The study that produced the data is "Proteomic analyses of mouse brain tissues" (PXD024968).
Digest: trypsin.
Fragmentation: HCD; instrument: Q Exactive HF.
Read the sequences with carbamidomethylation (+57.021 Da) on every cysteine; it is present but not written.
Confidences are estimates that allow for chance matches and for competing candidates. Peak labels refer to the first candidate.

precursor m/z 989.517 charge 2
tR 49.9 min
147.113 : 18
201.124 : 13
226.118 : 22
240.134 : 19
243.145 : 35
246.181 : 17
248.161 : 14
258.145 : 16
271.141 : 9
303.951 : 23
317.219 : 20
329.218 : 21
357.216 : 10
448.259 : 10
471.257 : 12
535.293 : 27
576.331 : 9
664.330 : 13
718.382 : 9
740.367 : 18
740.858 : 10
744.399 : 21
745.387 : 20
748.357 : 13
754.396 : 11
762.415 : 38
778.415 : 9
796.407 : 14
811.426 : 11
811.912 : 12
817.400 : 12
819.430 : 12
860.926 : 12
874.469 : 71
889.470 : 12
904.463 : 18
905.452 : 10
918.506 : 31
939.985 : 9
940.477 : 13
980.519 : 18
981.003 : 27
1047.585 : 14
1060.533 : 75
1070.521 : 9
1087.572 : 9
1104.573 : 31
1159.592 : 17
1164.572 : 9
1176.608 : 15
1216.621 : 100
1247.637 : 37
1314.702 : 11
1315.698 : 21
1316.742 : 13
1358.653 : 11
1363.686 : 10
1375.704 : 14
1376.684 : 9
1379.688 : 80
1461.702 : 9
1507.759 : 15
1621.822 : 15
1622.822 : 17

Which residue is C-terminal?
Lysine (K).

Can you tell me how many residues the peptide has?
19 residues long.

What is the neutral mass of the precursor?
The calculation (m/z − 1.00728) × 2 returns 1977.019 Da.

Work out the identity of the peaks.
* 147.113 = y1 +K
* 246.181 = y2 +V
* 317.219 = y3 +A
* 448.259 = y4 +M
* 535.293 = y5 +S
* 664.330 = y6 +E
* 874.469 = y8 +PL
* 1060.533 = y10 +GE
* 1159.592 = y11 +V
* 1216.621 = y12 +G
* 1379.688 = y13 +Y
* 754.396 = y14²⁺ +K
* 1621.822 = y15 +N
* 811.426 = y15²⁺
* 889.470 = y17²⁺ +GV
* 939.985 = y18²⁺ +T
* 201.124 = b2 +VT
* 258.145 = b3 +G
* 357.216 = b4 +V
* 471.257 = b5 +N
* 762.415 = b7 +KY
* 819.430 = b8 +G
* 918.506 = b9 +V
* 1104.573 = b11 +GE
* 1314.702 = b13 +PL
* 240.134 = b3-H2O
* 744.399 = b7-H2O
* 745.387 = b7-NH3
* 329.218 = a4
* 980.519 = prec-H2O²⁺
* 981.003 = prec-NH3²⁺
* 243.145 = int. NK
* 271.141 = int. GVN
* 1622.822 = y15 13C

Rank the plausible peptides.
{"VTGVNKYGVGEPLESMAVK": 0.99}

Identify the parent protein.
Titin (Ttn, A2ASS6), residues 27746 to 27764.

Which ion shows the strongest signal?
The ion y12 gives the peak at m/z 1216.621; it corresponds to the last 12 residues (GVGEPLESMAVK), charge 1+.

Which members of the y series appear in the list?
y1, y2, y3, y4, y5, y6, y8, y10, y11, y12, y13, y14, y15, y17 and y18.